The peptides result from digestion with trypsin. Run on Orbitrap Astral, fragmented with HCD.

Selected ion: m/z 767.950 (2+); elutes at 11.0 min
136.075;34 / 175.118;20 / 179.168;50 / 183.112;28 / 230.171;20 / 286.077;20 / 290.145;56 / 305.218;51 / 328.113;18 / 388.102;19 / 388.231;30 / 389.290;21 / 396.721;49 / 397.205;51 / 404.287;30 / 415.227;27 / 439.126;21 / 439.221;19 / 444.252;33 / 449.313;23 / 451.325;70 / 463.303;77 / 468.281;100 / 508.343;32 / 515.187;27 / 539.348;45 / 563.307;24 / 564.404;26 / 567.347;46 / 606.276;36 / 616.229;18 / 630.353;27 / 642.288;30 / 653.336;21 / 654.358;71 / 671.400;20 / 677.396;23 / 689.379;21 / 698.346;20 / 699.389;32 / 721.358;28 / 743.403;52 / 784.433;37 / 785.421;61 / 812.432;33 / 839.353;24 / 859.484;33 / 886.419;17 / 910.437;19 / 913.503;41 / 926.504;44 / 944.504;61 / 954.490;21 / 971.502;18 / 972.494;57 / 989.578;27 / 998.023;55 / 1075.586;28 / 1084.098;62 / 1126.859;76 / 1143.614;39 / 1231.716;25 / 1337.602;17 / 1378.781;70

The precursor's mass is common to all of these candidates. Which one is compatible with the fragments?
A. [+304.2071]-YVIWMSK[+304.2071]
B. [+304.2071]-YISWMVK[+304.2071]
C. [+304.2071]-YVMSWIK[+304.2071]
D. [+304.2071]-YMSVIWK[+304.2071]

Option C. Count the b and y ions that match: 3 for A, 2 for B, 6 for C and 3 for D.

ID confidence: highly likely, 95%
Interpreted peaks: 136.075 -> imm Y, 451.325 -> y1, 468.281 -> b1, 539.348 -> a2, 564.404 -> y2, 567.347 -> b2, 785.421 -> b4, 971.502 -> b5